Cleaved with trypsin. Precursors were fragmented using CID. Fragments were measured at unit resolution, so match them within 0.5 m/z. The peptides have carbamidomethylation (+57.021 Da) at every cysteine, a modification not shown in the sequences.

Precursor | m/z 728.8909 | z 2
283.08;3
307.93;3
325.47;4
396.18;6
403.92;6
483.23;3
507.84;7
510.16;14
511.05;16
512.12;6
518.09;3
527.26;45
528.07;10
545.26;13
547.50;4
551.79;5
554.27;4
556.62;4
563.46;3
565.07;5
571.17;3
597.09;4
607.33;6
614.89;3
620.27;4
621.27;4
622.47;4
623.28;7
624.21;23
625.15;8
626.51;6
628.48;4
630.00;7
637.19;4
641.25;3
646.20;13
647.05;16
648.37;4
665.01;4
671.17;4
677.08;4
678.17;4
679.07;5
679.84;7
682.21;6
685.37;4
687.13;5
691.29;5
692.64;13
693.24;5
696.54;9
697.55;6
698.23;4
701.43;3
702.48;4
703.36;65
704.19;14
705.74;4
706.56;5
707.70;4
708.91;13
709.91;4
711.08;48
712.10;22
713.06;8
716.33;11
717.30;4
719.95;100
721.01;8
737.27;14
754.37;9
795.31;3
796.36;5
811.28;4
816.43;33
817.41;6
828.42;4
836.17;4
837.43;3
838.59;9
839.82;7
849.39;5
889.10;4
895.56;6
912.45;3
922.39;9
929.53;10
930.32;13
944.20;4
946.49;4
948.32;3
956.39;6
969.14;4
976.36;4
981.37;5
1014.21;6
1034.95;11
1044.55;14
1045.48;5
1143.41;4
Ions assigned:
b3-NH3: 283.08
b4-NH3: 396.18
b5-H2O: 510.16
b5-NH3: 511.05
b5-NH3 isotope: 512.12
y5-H2O: 527.26
y5-H2O isotope: 528.07
y5: 545.26
b6-H2O: 623.28
b6-NH3: 624.21
b6-NH3 isotope: 625.15
b6: 641.25
y6: 646.20
y7-H2O: 685.37
y7: 703.36
y7 isotope: 704.19
precursor-H2O++: 719.95
b7-NH3: 737.27
b7: 754.37
y8: 816.43
y8 isotope: 817.41
y9: 929.53
y10: 1044.55
y10 isotope: 1045.48
ID: QGNLDLIGTGALER (almost certain)
Elemental formula: C61H105N19O22
Calculated mass: 1455.7682 Da
Bond coverage: 6 of 13